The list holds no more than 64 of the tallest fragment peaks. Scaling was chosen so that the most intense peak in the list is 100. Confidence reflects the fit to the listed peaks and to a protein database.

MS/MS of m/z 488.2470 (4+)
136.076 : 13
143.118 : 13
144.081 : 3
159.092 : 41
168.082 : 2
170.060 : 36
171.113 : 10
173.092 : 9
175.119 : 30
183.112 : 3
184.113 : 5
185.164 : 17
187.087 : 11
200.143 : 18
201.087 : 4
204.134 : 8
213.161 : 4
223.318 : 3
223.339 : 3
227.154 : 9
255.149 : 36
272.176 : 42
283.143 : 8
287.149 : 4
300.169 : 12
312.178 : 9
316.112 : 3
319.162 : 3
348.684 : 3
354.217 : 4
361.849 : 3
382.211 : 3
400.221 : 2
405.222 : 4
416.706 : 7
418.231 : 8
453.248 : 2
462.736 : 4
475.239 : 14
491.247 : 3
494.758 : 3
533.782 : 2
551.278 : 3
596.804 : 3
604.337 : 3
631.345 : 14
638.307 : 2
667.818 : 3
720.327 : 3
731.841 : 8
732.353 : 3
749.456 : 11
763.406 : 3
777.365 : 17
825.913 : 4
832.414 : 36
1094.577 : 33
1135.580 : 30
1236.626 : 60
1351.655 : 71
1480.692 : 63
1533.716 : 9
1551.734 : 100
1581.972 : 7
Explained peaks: 136.076 is Y immonium; 143.118 is internal VA-CO; 159.092 is W immonium; 171.113 is internal VA; 173.092 is internal AE-CO; 175.119 is y1; 185.164 is internal LV-CO; 201.087 is internal AE; 213.161 is internal LV; 272.176 is a2; 300.169 is b2; 312.178 is y2; 316.112 is internal AED; 405.222 is internal TFR; 416.706 is y6++; 475.239 is y3; 494.758 is y7++; 551.278 is b9-NH3++; 638.307 is y4; 667.818 is y10-NH3++; 731.841 is y11-H2O++; 825.913 is y13++; 832.414 is y6; 1135.580 is y8; 1236.626 is y9; 1351.655 is y10; 1480.692 is y11; 1533.716 is y12-H2O; 1551.734 is y12
Ranked matches: {"WLVAEDTFRPPYYHR": "almost certain"}
Monoisotopic mass: 1948.9584 Da | Precursor mass error: +0.2 ppm | Matched intensity: 69% | Measured neutral mass: 1948.959 Da | Order taken from the database: W1-L2

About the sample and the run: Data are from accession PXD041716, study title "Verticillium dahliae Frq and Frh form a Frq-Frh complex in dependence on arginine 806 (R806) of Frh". Sample origin: Verticillium dahliae JR2. Proteins were proteolysed with trypsin. These spectra were measured on Q Exactive HF. The software merged each recognised isotope cluster into one peak at charge 1.